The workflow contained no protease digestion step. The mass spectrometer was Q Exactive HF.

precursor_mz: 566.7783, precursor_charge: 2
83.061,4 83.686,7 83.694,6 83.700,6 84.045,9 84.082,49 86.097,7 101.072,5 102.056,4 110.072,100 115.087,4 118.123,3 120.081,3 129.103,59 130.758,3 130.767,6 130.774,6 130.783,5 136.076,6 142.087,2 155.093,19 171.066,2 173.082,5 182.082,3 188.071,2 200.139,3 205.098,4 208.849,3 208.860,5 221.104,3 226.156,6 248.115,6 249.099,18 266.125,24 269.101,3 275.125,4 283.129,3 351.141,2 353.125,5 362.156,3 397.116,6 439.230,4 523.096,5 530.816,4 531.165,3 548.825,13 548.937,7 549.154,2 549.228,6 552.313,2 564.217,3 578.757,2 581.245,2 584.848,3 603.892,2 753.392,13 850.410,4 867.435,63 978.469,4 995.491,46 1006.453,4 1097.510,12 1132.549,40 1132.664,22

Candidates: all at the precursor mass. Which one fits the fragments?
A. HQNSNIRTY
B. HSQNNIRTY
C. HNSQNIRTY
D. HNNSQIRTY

A, namely HQNSNIRTY.

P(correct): 99%
Assignments: {"imm(Q-NH3)": 84.045, "imm(L/I)": 86.097, "imm(Q)": 101.072, "imm(H)": 110.072, "imm(Y)": 136.076, "y1": 182.082, "b2-H2O": 248.115, "b2-NH3": 249.099, "b2": 266.125, "y2": 283.129, "b3-H2O": 362.156, "y3": 439.230, "y4": 552.313, "b5-NH3": 564.217, "b5": 581.245, "y6": 753.392, "y7-NH3": 850.410, "y7": 867.435, "y8-NH3": 978.469, "y8": 995.491, "prec": 1132.549}